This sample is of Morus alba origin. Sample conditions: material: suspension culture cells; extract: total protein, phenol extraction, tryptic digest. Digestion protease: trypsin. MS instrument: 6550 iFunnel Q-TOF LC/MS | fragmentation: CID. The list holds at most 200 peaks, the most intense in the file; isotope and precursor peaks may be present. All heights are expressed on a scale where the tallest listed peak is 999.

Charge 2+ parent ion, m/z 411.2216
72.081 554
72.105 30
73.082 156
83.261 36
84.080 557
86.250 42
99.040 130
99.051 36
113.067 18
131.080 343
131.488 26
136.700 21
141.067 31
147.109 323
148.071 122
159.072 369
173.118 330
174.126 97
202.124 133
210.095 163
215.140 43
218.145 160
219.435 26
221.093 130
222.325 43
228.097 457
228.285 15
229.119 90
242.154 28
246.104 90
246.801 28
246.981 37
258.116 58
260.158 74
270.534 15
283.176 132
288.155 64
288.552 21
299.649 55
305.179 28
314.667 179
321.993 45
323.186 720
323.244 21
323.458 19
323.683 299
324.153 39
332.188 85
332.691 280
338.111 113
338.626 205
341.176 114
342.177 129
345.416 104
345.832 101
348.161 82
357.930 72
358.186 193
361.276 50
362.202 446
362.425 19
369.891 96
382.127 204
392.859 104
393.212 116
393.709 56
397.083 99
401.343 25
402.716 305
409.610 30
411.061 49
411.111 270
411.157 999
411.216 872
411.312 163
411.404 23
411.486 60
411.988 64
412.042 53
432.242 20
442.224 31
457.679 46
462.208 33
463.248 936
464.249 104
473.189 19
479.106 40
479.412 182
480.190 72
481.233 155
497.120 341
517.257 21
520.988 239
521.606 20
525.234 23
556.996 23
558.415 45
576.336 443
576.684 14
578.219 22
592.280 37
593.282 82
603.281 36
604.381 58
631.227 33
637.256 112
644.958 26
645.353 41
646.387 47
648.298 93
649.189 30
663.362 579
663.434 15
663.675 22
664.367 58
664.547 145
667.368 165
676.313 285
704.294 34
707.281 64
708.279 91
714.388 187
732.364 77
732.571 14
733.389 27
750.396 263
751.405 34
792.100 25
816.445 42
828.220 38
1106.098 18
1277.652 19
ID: ASSITGSAK
Assignment confidence: 99%
Modifications: none; Molecular formula: C33H60N10O14; Matched intensity: 35%; Protein: Uncharacterized protein (L484_001899, W9RXE9)
Peak identities: 84.080 -> Imm-K-NH3; 131.080 -> a2; 141.067 -> b2-H2O; 147.109 -> y1; 218.145 -> y2; 228.097 -> b3-H2O; 246.104 -> b3; 288.155 -> y3-NH3; 305.179 -> y3; 323.186 -> y7-H2O(2+); 332.188 -> y7(2+); 341.176 -> b4-H2O; 362.202 -> y4; 402.716 -> precursor-NH3(2+); 442.224 -> b5-H2O; 463.248 -> y5; 464.249 -> y5 isotope; 517.257 -> b6; 576.336 -> y6; 645.353 -> y7-H2O; 663.362 -> y7; 664.367 -> y7 isotope; 750.396 -> y8; 751.405 -> y8 isotope